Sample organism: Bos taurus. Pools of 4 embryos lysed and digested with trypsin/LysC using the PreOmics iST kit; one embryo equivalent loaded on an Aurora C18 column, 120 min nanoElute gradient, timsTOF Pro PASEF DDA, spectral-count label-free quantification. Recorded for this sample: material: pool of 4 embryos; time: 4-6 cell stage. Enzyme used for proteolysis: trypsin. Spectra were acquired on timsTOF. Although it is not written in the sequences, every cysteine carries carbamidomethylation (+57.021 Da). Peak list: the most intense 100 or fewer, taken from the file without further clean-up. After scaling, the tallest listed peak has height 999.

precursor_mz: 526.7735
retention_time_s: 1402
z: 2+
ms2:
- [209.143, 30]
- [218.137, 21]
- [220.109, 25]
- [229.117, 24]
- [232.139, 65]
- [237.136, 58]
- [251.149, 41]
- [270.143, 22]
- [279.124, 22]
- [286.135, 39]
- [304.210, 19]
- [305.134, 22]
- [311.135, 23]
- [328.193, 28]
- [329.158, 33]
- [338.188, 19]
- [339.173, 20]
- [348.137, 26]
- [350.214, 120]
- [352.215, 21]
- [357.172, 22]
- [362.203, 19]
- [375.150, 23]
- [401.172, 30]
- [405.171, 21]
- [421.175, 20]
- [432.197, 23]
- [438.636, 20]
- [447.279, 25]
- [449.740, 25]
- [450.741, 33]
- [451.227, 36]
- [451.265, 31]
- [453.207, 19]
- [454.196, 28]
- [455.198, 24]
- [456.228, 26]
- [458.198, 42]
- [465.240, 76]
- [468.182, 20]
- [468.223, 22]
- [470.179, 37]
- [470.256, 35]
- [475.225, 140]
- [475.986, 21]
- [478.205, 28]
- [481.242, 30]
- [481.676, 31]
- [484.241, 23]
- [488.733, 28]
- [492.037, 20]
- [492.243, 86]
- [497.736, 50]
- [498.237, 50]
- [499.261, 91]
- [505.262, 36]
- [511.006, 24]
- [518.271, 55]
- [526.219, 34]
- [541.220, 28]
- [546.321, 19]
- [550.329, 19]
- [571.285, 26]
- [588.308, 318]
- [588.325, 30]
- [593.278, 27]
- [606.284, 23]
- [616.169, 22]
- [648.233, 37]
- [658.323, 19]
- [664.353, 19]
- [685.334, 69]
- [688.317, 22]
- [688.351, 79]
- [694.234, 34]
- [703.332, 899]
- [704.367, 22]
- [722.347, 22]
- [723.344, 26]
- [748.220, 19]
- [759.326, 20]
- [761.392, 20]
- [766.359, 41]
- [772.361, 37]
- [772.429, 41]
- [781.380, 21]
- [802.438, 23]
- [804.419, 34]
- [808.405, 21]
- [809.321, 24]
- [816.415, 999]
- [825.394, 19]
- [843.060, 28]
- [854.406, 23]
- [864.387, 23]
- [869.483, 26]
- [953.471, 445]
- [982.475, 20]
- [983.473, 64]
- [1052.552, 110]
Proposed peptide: VHIDIGADGR (secure, 99%)
Mods: none | Elemental formula: C44H73N15O15 | Error: -8.2 ppm | Share of listed intensity explained: 60% | Backbone bonds with an ion: 6 of 9 | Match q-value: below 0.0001 | Organism: Bos taurus
Peak annotations:
209.143 → a2+
229.117 → int ID
232.139 → y2+
237.136 → b2+
251.149 → int HI
286.135 → int DIG
329.158 → y3-H2O+
350.214 → b3+
357.172 → int DIGA
401.172 → y4-NH3+
458.198 → y5-NH3+
465.240 → b4+
475.225 → y5+
518.271 → p-NH3++
571.285 → y6-NH3+
588.308 → y6+
685.334 → y7-H2O+
703.332 → y7+
816.415 → y8+
953.471 → y9+